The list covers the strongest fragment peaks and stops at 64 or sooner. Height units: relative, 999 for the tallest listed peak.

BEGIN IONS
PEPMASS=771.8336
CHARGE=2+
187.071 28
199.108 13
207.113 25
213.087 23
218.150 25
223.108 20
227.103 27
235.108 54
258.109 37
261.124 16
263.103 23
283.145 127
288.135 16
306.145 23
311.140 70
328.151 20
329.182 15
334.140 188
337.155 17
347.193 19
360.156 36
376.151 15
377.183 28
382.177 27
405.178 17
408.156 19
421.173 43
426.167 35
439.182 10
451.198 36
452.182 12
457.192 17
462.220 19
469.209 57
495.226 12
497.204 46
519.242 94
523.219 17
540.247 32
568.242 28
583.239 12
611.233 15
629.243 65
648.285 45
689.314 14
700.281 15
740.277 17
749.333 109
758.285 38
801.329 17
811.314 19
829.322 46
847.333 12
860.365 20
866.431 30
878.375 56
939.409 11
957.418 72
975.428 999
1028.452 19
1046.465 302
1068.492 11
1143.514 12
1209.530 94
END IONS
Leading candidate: ADFYAPETEGDEAK
Confidence in the match: 99%
Formula: C67H95N15O27
Monoisotopic mass: 1541.6522 Da
Mass error: +0.3 ppm
Share of listed intensity explained: 81%
Bonds covered: 11 of 13
Organism: Saccharomyces cerevisiae
Measured neutral mass: 1541.653 Da
Matched peaks:
- y2, 218.150
- y3, 347.193
- y4, 462.220
- y5, 519.242
- y6, 648.285
- y7, 749.333
- y8, 878.375
- y9, 975.428
- y10, 1046.465
- y11, 1209.530
- b2, 187.071
- b3, 334.140
- b4, 497.204
- b5, 568.242
- y3-H2O, 329.182
- y8-H2O, 860.365
- y9-H2O, 957.418
- y10-H2O, 1028.452
- a3, 306.145
- a4, 469.209
- a5, 540.247
- internal PE-CO, 199.108
- internal YA-CO, 207.113
- internal PE, 227.103
- internal YA, 235.108
- internal DF, 263.103
- internal FY-CO, 283.145
- internal FY, 311.140
- internal PET, 328.151
- internal FYA, 382.177
- internal DFY, 426.167
- internal PETE, 457.192
- internal PETEGD, 629.243

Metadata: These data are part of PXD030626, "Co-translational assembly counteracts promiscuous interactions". The analysed material came from Saccharomyces cerevisiae. Conditions of this sample: material: affinity pull-down eluate. The protease used was trypsin. Instrument used: Orbitrap Fusion Lumos. Fragments with a clear isotope pattern were recalculated as singly charged ions.